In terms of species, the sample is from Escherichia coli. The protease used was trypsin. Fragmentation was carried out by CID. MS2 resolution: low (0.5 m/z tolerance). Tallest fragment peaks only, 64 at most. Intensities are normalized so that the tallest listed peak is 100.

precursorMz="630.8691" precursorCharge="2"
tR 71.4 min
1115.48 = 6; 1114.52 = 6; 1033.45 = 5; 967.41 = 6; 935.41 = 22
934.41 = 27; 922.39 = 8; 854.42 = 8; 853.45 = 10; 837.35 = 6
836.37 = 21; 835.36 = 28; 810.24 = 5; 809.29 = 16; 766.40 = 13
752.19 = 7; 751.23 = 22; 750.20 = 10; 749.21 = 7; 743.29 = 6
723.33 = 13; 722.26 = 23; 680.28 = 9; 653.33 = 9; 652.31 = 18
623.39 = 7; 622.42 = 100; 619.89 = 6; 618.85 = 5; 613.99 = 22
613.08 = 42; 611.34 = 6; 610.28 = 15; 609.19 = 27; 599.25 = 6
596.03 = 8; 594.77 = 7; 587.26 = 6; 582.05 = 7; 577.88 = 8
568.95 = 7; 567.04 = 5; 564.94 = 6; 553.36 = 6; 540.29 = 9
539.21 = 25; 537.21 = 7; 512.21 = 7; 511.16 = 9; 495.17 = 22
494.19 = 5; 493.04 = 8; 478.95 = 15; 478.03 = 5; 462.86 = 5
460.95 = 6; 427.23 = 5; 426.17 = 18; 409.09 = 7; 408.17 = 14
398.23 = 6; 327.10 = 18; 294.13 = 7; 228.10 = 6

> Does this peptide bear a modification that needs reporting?
No modifications to list.

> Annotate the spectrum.
y(2) +FK: 294.13
y(4) +SN: 495.17
y(5) +N: 609.19
y(6) +I: 722.26
y(7) +I: 835.36
y(8) +V: 934.41
y(9) +V: 1033.45
b(3) +GVA: 228.10
b(4) +V: 327.10
b(5) +V: 426.17
b(6) +I: 539.21
b(7) +I: 652.31
b(8) +N: 766.40
b(9) +S: 853.45
b(10) +N: 967.41
b(11) +F: 1114.52
y(4)-NH3: 478.03
a(5): 398.23
y(3) or b(5)-H2O: 408.17
b(5) iso1: 427.23
b(6) iso1: 540.29
b(7) iso1: 653.33
y(6) iso1: 723.33

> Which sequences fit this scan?
1. GVAVVIINSNFK: 99%

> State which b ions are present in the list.
b3, b4, b5, b6, b7, b8, b9, b10 and b11.